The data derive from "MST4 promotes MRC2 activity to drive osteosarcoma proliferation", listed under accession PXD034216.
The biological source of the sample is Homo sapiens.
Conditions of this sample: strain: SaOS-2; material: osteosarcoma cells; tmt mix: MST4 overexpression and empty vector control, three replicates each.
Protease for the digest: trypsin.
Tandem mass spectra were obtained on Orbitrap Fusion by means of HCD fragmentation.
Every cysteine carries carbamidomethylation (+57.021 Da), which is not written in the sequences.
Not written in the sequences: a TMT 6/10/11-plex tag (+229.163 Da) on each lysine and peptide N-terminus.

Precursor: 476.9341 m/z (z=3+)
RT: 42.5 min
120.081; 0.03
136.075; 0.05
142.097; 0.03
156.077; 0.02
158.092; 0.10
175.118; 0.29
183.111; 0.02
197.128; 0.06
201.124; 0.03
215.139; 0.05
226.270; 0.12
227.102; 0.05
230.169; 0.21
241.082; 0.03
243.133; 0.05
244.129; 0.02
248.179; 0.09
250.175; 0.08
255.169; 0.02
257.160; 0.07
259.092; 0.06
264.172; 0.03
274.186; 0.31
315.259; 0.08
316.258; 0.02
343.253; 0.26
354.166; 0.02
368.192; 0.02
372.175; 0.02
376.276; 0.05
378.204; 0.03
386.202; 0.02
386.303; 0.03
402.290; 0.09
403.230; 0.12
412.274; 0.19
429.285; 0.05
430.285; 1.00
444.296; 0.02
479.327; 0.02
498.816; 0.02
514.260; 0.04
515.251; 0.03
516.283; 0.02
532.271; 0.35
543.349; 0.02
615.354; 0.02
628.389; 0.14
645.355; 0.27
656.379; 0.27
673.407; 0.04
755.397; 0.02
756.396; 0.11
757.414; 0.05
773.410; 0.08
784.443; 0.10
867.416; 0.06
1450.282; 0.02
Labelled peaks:
175.118,y1
274.186,y2
403.230,y3
532.271,y4
645.355,y5
773.410,y6
343.253,b1
430.285,b2
656.379,b4
784.443,b5
158.092,y1-NH3
257.160,y2-NH3
386.202,y3-NH3
514.260,y4-H2O
755.397,y6-H2O
378.204,y6-H2O^2
412.274,b2-H2O
315.259,a1
402.290,a2
628.389,a4
215.139,int. LE-CO
227.102,int. PE
241.082,int. EE-H2O
243.133,int. LE
259.092,int. EE
354.166,int. LEE-H2O
372.175,int. LEE
230.169,tag ion
Call: LSPEQLEEVR 0.99
Modifications: only the fixed ones
Formula: C59[13C]4H106N15[15N]O21
Error: -1.3 ppm
Matched intensity: 78%
Bond coverage: 8 of 9
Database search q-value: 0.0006
Species: Homo sapiens
Residues the ladder does not order: P3-E4